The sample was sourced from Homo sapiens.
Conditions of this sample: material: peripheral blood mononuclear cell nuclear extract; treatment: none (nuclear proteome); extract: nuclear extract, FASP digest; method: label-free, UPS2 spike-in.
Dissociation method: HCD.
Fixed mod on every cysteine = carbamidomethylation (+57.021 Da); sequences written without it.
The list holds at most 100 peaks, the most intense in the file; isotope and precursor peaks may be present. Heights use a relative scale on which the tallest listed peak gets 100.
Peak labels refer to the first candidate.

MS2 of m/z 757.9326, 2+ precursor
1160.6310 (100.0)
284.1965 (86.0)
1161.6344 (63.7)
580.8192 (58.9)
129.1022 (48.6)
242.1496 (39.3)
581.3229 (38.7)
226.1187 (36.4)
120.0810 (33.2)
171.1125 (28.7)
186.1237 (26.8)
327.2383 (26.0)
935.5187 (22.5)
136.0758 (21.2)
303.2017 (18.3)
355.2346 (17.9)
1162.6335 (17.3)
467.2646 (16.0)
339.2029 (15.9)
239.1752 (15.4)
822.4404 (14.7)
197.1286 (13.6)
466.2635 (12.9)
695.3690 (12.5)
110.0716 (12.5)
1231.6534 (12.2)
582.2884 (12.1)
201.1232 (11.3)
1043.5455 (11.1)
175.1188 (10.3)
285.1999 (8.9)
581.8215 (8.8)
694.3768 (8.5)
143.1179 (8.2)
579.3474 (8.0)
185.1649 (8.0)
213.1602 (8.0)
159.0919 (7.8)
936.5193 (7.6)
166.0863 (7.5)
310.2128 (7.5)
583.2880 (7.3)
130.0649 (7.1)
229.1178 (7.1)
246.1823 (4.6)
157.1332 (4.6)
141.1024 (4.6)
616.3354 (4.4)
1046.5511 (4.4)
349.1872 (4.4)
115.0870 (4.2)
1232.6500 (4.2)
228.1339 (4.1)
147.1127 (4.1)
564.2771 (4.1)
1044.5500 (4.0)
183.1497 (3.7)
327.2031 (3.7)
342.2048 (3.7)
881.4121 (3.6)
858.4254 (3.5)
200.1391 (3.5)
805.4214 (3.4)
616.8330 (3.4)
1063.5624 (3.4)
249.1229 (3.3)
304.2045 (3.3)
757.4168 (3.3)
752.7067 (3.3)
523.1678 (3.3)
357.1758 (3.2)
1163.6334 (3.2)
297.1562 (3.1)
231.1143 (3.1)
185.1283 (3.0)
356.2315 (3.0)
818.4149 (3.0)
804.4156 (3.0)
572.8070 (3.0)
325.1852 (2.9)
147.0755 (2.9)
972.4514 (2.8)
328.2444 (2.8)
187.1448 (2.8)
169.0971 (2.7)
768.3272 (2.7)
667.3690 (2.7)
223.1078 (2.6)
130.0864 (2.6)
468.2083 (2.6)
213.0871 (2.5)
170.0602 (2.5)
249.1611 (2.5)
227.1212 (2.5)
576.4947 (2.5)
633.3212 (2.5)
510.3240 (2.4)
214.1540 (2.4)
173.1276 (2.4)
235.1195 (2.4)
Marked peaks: y2 +KV (246.1823), y3 +G (303.2017), y4 +Y (466.2635), y5 +L (579.3474), y6 +D (694.3768), y7 +Q (822.4404), y8 +I (935.5187), y9 +Q (1063.5624), y10 +P (1160.6310), y10 2+ (580.8192), y11 +A (1231.6534), y11 2+ (616.3354), b2 +LG (171.1125), b3 +L (284.1965), b4 +A (355.2346), y7-H2O (804.4156), y7-NH3 (805.4214), y9-NH3 (1046.5511), a2 (143.1179), a4 (327.2383), internal AP-CO (141.1024), internal LA-CO (157.1332), internal AP (169.0971), internal LA (185.1283), internal GK (186.1237), internal DL-CO (201.1232), internal QI-CO (214.1540), internal PQ (226.1187), internal DL (229.1178), internal QI (242.1496), internal APQ (297.1562), internal PQI (339.2029), internal YGK (349.1872), internal IQD (357.1758), internal PQIQD (582.2884), internal PQIQDL (695.3690), Imm-Y (136.0758), internal PQ iso1 (227.1212), b3 iso1 (285.1999), y3 iso1 (304.2045), a4 iso1 (328.2444), y10 2+ iso1 (581.3229), y10 2+ iso2 (581.8215), internal PQIQD iso1 (583.2880), y11 2+ iso1 (616.8330), y8 iso1 (936.5193), y10 iso1 (1161.6344), y10 iso2 (1162.6335), y10 iso3 (1163.6334), y11 iso1 (1232.6500)
Plausible peptides:
- LGLAPQIQDLYGKV: secure
Mods: none; Formula: C70H115N17O20; Matched intensity: 72%; Bonds covered: 11 of 13; Source protein: Ras GTPase-activating-like protein IQGAP1 (IQGAP1, P46940); Location: 162-175; Species: Homo sapiens; Measured neutral mass: 1513.851 Da